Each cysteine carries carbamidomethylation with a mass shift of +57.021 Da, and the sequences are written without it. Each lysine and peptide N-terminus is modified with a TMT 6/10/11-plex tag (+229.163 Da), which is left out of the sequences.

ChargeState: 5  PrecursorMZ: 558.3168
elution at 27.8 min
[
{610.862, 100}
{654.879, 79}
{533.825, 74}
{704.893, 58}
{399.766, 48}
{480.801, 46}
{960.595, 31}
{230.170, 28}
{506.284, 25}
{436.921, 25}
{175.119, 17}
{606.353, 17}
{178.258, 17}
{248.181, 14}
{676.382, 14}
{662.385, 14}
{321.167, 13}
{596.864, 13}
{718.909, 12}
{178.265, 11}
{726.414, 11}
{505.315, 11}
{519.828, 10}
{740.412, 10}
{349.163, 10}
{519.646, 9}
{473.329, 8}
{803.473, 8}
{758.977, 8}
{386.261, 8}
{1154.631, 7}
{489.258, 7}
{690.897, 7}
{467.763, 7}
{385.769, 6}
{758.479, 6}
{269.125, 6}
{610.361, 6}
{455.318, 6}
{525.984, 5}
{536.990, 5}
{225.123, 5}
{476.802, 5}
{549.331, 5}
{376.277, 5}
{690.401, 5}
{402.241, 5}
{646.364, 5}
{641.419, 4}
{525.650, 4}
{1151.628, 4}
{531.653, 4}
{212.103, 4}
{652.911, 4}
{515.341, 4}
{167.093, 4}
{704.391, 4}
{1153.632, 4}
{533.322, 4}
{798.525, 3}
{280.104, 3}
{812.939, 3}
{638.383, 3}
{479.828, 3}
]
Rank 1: GGPKPGGGPGMGAPGGHPKPPHR (99%)
PTMs: only the fixed ones; Calculated monoisotopic mass: 2786.5483 Da; Mass error: -0.3 ppm; Share of listed intensity explained: 73%; Bonds covered: 14 of 22; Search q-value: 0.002; Observed mass: 2786.548 Da; Cleavage: one end was not made by the enzyme
Assigned peaks:
[
{610.862, 100} = b10(2+)
{654.879, 79} = y10(2+)
{533.825, 74} = b8(2+)
{704.893, 58} = b12(2+)
{399.766, 48} = b4(2+)
{480.801, 46} = y6(2+)
{960.595, 31} = y6
{230.170, 28} = tag ion
{506.284, 25} = y4
{436.921, 25} = y10(3+)
{175.119, 17} = y1
{606.353, 17} = y9(2+)
{178.258, 17} = n/a
{248.181, 14} = n/a
{676.382, 14} = b11(2+)
{662.385, 14} = n/a
{321.167, 13} = n/a
{596.864, 13} = n/a
{718.909, 12} = y12(2+)
{178.265, 11} = n/a
{726.414, 11} = n/a
{505.315, 11} = b7(2+)
{519.828, 10} = n/a
{740.412, 10} = b13(2+)
{349.163, 10} = PGGH internal
{519.646, 9} = n/a
{473.329, 8} = n/a
{803.473, 8} = PGGHPK internal
{758.977, 8} = n/a
{386.261, 8} = n/a
{1154.631, 7} = n/a
{489.258, 7} = y4-NH3
{690.897, 7} = y11(2+)+i
{467.763, 7} = n/a
{385.769, 6} = n/a
{758.479, 6} = n/a
{269.125, 6} = PGGG internal
{610.361, 6} = n/a
{455.318, 6} = PK internal
{525.984, 5} = n/a
{536.990, 5} = n/a
{225.123, 5} = n/a
{476.802, 5} = b6(2+)
{549.331, 5} = y7(2+)
{376.277, 5} = n/a
{690.401, 5} = y11(2+)
{402.241, 5} = n/a
{646.364, 5} = y10-NH3(2+)
{641.419, 4} = n/a
{525.650, 4} = n/a
{1151.628, 4} = n/a
{531.653, 4} = n/a
{212.103, 4} = PGG internal
{652.911, 4} = n/a
{515.341, 4} = n/a
{167.093, 4} = n/a
{704.391, 4} = n/a
{1153.632, 4} = n/a
{533.322, 4} = n/a
{798.525, 3} = b4
{280.104, 3} = n/a
{812.939, 3} = y14(2+)
{638.383, 3} = n/a
{479.828, 3} = n/a
]

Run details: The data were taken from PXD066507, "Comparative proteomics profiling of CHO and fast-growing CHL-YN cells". organism=Cricetulus griseus. Experimental condition: tmt channels: CHO-K1-IgG cells, CHL-YN-IgG cells, lung tissue (triplicates); fraction: 12. Protein digestion was performed with trypsin. The measurements used Orbitrap Fusion Lumos as the mass spectrometer and HCD for fragmentation.